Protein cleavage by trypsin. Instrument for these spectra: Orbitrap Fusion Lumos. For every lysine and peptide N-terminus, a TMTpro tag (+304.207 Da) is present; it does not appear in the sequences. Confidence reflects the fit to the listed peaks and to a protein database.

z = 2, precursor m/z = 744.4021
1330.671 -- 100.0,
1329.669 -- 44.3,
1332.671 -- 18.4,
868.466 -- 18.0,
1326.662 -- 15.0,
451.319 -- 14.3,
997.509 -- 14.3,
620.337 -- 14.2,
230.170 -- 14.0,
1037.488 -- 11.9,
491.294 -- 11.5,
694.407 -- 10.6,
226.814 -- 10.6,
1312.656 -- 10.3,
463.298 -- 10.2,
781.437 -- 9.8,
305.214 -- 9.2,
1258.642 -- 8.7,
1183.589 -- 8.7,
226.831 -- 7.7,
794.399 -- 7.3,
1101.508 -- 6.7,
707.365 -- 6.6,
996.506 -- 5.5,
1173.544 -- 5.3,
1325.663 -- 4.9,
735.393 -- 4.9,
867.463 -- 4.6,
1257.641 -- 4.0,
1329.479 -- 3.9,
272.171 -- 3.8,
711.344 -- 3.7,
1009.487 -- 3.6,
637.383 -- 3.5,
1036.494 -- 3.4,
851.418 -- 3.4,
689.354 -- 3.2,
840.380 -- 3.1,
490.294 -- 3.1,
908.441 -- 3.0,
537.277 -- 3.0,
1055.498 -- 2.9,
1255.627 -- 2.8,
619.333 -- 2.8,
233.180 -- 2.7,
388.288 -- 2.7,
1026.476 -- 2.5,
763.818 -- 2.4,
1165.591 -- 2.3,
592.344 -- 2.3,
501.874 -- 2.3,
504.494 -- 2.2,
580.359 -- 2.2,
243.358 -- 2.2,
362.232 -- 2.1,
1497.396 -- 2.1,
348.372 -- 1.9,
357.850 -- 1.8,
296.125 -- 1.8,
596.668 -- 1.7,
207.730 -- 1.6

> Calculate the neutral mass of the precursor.
1486.790 Da [(m/z − 1.00728) × 2].

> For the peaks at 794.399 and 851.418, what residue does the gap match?
The gap amounts to 57.019; the matching residue is glycine (G) at residue mass 57.021.

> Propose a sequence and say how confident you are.
WQ(deam)SSGGEK (confidence 99%)

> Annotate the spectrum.
- whole tag, 305.214
- y1, 451.319
- a1, 463.298
- b1, 491.294
- y2, 580.359
- a2, 592.344
- b2, 620.337
- y3, 637.383
- b3-H2O, 689.354
- y4, 694.407
- b3, 707.365
- parent-H2O 2+, 735.393
- y5, 781.437
- b4, 794.399
- b5, 851.418
- y6, 868.466
- b6, 908.441
- y7, 997.509
- a7, 1009.487
- b7, 1037.488

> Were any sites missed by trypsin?
No missed sites.

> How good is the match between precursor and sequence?
Theoretical m/z 744.4029; mass error -1.1 ppm.

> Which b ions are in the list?
b1, b2, b3, b4, b5, b6 and b7.